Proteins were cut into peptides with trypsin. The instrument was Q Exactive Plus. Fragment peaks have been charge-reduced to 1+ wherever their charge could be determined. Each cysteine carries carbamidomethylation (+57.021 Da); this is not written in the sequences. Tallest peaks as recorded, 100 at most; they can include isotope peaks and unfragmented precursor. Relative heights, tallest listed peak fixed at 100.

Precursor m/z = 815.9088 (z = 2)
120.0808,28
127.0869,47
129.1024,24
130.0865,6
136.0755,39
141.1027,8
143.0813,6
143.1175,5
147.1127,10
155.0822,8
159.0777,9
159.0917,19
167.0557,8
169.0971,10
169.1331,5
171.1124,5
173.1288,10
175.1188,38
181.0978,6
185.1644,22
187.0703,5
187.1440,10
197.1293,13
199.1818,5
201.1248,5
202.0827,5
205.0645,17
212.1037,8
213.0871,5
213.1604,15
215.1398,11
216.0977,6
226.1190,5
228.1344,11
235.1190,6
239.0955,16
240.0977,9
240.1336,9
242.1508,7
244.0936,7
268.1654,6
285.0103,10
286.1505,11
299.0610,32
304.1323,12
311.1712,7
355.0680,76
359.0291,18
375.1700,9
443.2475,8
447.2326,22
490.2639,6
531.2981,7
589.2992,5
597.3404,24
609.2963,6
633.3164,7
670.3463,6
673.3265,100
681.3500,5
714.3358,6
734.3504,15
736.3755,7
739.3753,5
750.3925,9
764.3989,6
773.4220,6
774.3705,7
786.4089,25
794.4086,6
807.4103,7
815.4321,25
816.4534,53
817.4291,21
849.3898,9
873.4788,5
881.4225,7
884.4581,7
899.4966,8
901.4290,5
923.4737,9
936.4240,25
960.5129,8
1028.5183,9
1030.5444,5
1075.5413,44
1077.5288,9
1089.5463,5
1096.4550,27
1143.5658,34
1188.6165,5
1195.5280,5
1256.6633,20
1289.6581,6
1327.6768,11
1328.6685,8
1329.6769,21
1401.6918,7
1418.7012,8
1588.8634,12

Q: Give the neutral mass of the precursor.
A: 1629.803 Da [(m/z − 1.00728) × 2].

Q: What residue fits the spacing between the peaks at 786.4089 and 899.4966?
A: The gap is 113.0877, which matches leucine or isoleucine (L/I), residue mass 113.0841.

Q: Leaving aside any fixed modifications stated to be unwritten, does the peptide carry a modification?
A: Yep: oxidation on M2.

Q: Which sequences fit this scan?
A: GM(+15.99)VALDELIPNTGER, probability 0.99

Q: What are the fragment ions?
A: y1 175.1188 | b2 205.0645 | b3-CH4SO 240.1336 | y2-H2O 286.1505 | b3 304.1323 | b4-CH4SO 311.1712 | b4 375.1700 | y6 673.3265 | y7 786.4089 | y8 899.4966 | y10 1143.5658